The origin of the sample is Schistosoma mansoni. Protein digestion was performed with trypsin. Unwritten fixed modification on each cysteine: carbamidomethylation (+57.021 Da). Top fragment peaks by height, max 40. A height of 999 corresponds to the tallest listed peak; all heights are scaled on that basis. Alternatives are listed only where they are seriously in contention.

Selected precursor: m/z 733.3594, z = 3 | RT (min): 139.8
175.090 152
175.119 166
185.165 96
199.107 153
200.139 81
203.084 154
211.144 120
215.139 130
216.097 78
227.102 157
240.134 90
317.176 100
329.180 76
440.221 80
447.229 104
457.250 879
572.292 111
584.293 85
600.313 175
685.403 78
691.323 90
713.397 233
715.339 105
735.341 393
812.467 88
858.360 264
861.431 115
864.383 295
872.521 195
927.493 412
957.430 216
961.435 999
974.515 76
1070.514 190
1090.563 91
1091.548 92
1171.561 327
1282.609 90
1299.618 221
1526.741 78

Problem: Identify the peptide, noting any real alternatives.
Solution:
* VLYSHLVDYFPEYDGPQR, 0.99

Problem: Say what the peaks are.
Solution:
m/z 175.12: y1
m/z 457.25: y4
m/z 735.34: y6
m/z 864.38: y7
m/z 961.44: y8
m/z 600.31: b5
m/z 713.40: b6
m/z 812.47: b7
m/z 927.49: b8
m/z 1090.56: b9
m/z 440.22: y4-NH3
m/z 185.17: a2
m/z 685.40: a6
m/z 199.11: internal-PE-CO
m/z 227.10: internal-PE

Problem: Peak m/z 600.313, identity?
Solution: m/z 600.313 is b5: the first 5 residues (VLYSH), charge 1+.

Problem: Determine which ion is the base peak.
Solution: Ion y8 is the peak at m/z 961.435: the last 8 residues (PEYDGPQR), charge 1+.

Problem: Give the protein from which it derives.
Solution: Guanine nucleotide-binding protein subunit alpha (G4V734), residues 277 to 294.

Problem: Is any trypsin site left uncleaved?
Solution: None were missed.